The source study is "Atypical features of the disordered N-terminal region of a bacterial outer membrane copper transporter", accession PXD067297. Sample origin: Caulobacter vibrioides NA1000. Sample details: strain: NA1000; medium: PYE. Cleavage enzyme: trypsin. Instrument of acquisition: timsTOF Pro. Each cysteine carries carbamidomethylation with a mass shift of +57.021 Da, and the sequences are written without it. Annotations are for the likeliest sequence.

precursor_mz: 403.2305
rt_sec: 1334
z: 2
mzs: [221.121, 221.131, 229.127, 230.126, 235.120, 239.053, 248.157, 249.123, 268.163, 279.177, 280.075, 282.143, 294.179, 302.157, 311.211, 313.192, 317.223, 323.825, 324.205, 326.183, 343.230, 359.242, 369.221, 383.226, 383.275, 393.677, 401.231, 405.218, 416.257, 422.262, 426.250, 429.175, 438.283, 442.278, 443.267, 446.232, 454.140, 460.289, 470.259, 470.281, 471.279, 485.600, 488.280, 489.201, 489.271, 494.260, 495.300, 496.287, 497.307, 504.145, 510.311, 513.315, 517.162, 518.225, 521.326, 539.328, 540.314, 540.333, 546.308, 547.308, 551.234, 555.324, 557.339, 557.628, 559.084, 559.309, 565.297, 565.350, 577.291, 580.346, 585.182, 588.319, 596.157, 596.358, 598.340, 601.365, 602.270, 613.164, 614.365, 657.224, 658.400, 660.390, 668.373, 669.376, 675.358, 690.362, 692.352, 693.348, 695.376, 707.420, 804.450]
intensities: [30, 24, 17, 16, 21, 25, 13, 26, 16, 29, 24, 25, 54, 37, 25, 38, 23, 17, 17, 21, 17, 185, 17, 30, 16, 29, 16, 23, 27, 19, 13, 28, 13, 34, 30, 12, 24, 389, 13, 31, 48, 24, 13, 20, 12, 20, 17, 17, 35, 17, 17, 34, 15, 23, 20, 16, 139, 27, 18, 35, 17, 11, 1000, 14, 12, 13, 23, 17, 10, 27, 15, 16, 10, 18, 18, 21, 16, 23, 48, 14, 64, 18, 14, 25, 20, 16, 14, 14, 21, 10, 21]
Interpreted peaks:
y3: 359.242
y4: 460.289
y5: 557.339
y5++: 279.177
y6: 658.400
b2: 249.123
y2-NH3: 229.127
y4-H2O: 442.278
y4-NH3: 443.267
y5-H2O: 539.328
y5-NH3: 540.314
a2: 221.131
Best hit: FTPTIAR
Estimated confidence: 95%
Runners-up: none
Modified residues: none
Theoretical neutral mass: 804.4494 Da
Error: -3.6 ppm
Bonds covered: 4 of 6
Taxon: Caulobacter vibrioides
Neutral mass: 804.446 Da